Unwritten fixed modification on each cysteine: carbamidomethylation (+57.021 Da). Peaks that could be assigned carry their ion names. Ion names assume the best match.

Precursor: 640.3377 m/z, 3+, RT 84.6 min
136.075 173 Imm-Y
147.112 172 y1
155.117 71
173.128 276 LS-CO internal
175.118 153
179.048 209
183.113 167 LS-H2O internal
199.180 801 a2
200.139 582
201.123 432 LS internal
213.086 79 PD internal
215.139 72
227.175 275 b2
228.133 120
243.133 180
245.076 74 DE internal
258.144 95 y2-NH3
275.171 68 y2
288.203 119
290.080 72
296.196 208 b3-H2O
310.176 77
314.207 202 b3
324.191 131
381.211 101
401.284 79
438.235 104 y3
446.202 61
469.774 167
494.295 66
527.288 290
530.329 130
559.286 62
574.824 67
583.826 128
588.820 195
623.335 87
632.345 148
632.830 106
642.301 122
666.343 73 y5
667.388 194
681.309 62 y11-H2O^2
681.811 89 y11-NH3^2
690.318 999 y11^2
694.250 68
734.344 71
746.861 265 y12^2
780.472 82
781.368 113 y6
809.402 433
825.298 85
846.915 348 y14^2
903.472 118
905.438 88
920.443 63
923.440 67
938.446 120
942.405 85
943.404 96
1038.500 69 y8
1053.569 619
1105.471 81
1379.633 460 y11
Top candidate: LLSLLPDEEKDEVYQK (prob. 0.99)
Molecular formula: C86H139N19O30 | Monoisotopic mass: 1917.9935 Da | Matched intensity: 49% | Cleavages seen: 10 of 15 | From protein: Circadian clock protein PASD1 (PASD1, Q8IV76) | Location: 77-92 | Residues the ladder does not order: P6-E8, E9-K10, E12-V13

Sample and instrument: The origin of the sample is Homo sapiens. Conditions of this sample: strain: K562; treatment: none (nuclear proteome); extract: nuclear extract, FASP digest; method: label-free, SAX fractionation; fraction: SAX pH 3. Enzyme used for proteolysis: trypsin. Fragmented using HCD.